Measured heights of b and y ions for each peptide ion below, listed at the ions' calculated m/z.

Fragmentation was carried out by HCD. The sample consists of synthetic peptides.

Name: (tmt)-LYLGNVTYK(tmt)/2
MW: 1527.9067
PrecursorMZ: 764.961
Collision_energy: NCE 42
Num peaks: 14
343.254 100 b1
376.276 68 y1
506.318 72 b2
539.339 34 y2
619.402 21 b3
640.387 36 y3
676.423 19 b4
739.455 10 y4
790.466 36 b5
853.498 6 y5
889.534 11 b6
910.520 12 y6
1023.604 8 y7
1186.667 4 y8

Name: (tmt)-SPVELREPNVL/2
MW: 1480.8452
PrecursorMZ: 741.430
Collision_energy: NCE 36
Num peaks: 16
132.102 4 y1
231.170 12 y2
317.202 100 b1
442.266 11 y4
456.279 23 b6++
513.323 20 b3
520.801 19 b7++
626.348 23 b9++
642.366 61 b4
675.883 14 b10++
727.410 15 y6
755.450 10 b5
840.494 46 y7
969.536 8 y8
1068.605 7 y9
1165.658 65 y10

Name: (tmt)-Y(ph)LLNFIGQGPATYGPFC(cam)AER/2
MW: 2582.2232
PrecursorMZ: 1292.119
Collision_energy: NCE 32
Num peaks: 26
175.119 41 y1
304.162 11 y2
375.199 10 y3
473.200 57 b1
535.229 12 y4
586.284 56 b2
699.368 51 b3
779.350 24 y6
813.411 70 b4
836.372 62 y7
960.479 78 b5
999.435 28 y8
1073.563 79 b6
1100.483 20 y9
1130.585 26 b7
1258.643 40 b8
1268.573 37 y11
1315.665 21 b9
1325.594 65 y12
1453.653 13 y13
1483.755 8 b11
1510.674 100 y14
1623.758 32 y15
1770.827 19 y16
1884.870 20 y17
1997.954 15 y18

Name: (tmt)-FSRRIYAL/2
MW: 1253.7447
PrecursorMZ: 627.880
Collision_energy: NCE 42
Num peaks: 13
132.102 39 y1
203.139 47 y2
377.239 76 b1
388.740 78 b4++
445.282 20 b5++
464.271 37 b2
526.814 75 b6++
562.332 100 b7++
620.372 39 b3
635.388 68 y5
791.489 12 y6
878.521 14 y7
1052.620 10 b6

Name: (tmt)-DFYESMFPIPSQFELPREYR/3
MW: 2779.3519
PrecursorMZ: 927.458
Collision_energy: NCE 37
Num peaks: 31
175.119 38 y1
338.182 90 y2
345.197 51 b1
360.693 14 y5++
417.235 29 y6++
467.225 9 y3
492.266 34 b2
555.291 2 y8++
619.320 2 y9++
655.329 35 b3
662.836 3 y10++
711.362 67 y11++
720.379 13 y5
784.371 55 b4
816.431 46 y13++
833.463 12 y6
871.404 100 b5
889.965 9 y14++
955.485 7 y15++
962.505 3 y7
999.001 12 y16++
1002.444 89 b6
1109.574 5 y8
1145.054 3 y18++
1149.512 74 b7
1218.588 8 y19++
1222.096 4 b18++
1246.565 5 b8
1359.649 6 b9
1421.717 17 y11
1631.854 3 y13

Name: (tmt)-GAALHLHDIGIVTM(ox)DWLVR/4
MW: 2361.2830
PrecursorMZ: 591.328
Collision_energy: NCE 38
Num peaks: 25
175.119 30 y1
274.187 13 y2
340.208 28 b5++
348.864 3 b8+++
358.229 4 b2
387.271 21 y3
396.750 9 b6++
405.566 3 b10+++
429.266 18 b3
465.280 20 b7++
522.793 100 b8++
542.350 44 b4
573.351 46 y4
579.335 19 b9++
607.846 97 b10++
664.388 14 b11++
679.409 43 b5
688.378 33 y5
713.922 3 b12++
792.493 33 b6
835.413 7 y6
929.552 1 b7
936.461 7 y7
1035.529 1 y8
1044.579 1 b8

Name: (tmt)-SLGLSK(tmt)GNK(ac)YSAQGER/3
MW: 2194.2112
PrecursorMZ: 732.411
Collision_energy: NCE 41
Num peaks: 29
175.119 100 y1
304.162 5 y2
317.202 88 b1
361.183 19 y3
430.286 29 b2
487.308 57 b3
489.242 12 y4
522.845 14 b6++
551.355 3 b7++
560.279 15 y5
600.392 30 b4
608.377 24 b8++
647.311 24 y6
687.424 12 b5
693.429 25 b9++
754.905 4 y11++
774.961 10 b10++
798.421 8 y12++
810.374 20 y7
818.477 12 b11++
853.996 3 b12++
854.963 2 y13++
883.473 7 y14++
940.015 6 y15++
946.536 2 b14++
980.480 7 y8
1011.057 6 b15++
1094.522 5 y9
1151.544 22 y10

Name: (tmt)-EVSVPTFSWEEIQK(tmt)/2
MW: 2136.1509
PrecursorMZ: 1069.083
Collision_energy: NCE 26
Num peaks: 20
359.213 8 b1
376.276 13 y1
458.281 16 b2
504.334 12 y2
545.313 16 b3
617.418 10 y3
644.382 100 b4
746.461 7 y4
747.396 2 y10++
875.504 3 y5
989.551 7 b7
1061.583 11 y6
1076.583 5 b8
1148.615 12 y7
1493.784 98 y10
1520.747 2 b11
1592.852 8 y11
1633.831 6 b12
1761.890 3 b13
1778.953 3 y13

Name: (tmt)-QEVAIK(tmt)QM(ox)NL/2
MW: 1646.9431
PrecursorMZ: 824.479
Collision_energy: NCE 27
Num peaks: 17
358.229 68 b1
393.180 10 y3
487.271 85 b2
521.239 15 y4
564.363 49 b6++
586.340 79 b3
628.392 62 b7++
657.377 52 b4
701.910 72 b8++
758.932 100 b9++
770.461 72 b5
878.497 60 y5
991.581 21 y6
1062.618 40 y7
1127.719 18 b6
1161.686 28 y8
1255.777 10 b7